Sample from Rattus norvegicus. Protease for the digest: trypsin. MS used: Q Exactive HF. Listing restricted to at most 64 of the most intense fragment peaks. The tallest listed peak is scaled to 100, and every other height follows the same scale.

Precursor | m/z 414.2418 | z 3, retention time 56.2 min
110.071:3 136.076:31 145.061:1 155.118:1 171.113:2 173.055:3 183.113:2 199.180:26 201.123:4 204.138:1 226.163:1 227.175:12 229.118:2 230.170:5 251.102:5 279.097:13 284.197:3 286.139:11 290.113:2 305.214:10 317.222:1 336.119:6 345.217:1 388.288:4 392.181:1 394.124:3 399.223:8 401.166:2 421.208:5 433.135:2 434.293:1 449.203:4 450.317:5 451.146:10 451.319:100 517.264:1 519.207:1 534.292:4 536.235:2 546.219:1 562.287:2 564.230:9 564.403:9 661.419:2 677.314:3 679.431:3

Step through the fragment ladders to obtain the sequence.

The precursor sits at m/z 414.2418 with charge 3+, so the neutral mass is 1239.704 Da.

y ladder, read from the C-terminal end, beginning with water plus a proton (19.018):
y1 451.319: +432.301 = K(+304.21)
y2 564.403: +113.084 = L/I
y3 679.431: +115.028 = D
MH+ minus the last y ion: 561.28 = a gap of unknown composition

The b ladder begins at 1.007 (a proton) and is read from the N-terminus:
b2 227.175: +226.168 = a mass that would fit L/I + L/I
b3 284.197: +57.022 = G
b4 399.223: +115.026 = D
b5 562.287: +163.064 = Y
b6 677.314: +115.027 = D
Taking water and the last b ion from MH+ leaves 545.39 = a gap that may be K(+304.21) + L/I (this step gives no order)

Reading, N- to C-terminus: [226.168]GDYDLK(tmtpro) (unresolved stretches are given as masses). Any L could be I.

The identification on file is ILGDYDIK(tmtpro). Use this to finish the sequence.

226.168: IL, 226.168 by calculation
Calculated mass 1239.704 Da; observed 1239.704 Da.

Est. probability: 99%
Fragment matches:
m/z 451.319: y1
m/z 226.163: y1(2+)
m/z 564.403: y2
m/z 679.431: y3
m/z 227.175: b2
m/z 284.197: b3
m/z 399.223: b4
m/z 562.287: b5
m/z 677.314: b6
m/z 434.293: y1-17
m/z 661.419: y3-18
m/z 199.180: a2
m/z 534.292: a5
m/z 145.061: internal GD-28
m/z 171.113: internal LG
m/z 173.055: internal GD
m/z 201.123: internal DI-28
m/z 229.118: internal DI
m/z 251.102: internal DY-28
m/z 279.097: internal DY
m/z 286.139: internal LGD
m/z 336.119: internal GDY
m/z 392.181: internal YDI
m/z 394.124: internal DYD
m/z 449.203: internal LGDY
m/z 451.146: internal GDYD
m/z 136.076: imm(Y)
m/z 305.214: whole tag